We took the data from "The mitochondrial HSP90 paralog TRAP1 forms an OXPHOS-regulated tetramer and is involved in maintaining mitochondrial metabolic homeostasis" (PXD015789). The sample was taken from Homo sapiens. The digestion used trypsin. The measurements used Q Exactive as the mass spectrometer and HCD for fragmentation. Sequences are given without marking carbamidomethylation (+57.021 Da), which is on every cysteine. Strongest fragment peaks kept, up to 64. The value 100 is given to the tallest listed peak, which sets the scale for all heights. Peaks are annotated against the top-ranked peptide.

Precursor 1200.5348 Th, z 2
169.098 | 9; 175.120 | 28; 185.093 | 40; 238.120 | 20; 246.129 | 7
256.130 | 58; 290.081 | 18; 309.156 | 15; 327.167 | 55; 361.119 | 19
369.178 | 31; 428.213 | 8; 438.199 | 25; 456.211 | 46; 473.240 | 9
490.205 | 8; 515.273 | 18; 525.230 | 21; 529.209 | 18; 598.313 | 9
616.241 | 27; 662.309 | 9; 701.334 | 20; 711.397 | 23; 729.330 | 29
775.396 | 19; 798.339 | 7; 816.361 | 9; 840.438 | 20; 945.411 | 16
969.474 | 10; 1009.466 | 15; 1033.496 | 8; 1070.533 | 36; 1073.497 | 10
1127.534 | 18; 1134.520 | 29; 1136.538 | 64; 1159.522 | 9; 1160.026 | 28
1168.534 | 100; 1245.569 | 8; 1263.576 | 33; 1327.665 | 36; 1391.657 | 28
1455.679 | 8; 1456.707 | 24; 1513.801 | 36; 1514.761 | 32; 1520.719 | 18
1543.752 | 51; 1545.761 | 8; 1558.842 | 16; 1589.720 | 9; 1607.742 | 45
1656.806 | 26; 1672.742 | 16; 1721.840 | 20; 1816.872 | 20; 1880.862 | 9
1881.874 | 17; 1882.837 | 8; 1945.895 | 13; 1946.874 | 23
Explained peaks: y1 175.120; y11 1455.679; b2 185.093; b3 256.130; b4 327.167; b5 456.211; b6 616.241; b7 729.330; b8 816.361; b9 945.411; b10 1073.497; y4-CH4SO 515.273; y5-CH4SO 662.309; y6-CH4SO 775.396; y10-CH4SO 1263.576; y12-CH4SO 1520.719; y13-CH4SO 1607.742; y15-CH4SO 1880.862; b3-H2O 238.120; b4-H2O 309.156; b5-H2O 438.199; b8-H2O 798.339; a5 428.213; a7 701.334; p-CH4SO²⁺ 1168.534; int. AEC 361.119; int. PAAE 369.178; int. PAAEC 529.209; y15-CH4SO M+1 1881.874
Suggested sequence: SPAAECLSEKETEELM(+15.99)AWM(+15.99)R
Conf.: almost certain, 98%
PTMs: oxidation on M16 and oxidation on M19 | Molecular formula: C99H158N26O37S3 | Theoretical neutral mass: 2399.0443 Da | Precursor mass error: +4.5 ppm | Share of listed intensity explained: 51% | Cleavages seen: 10 of 19 | Taxon: Homo sapiens | Observed mass: 2399.055 Da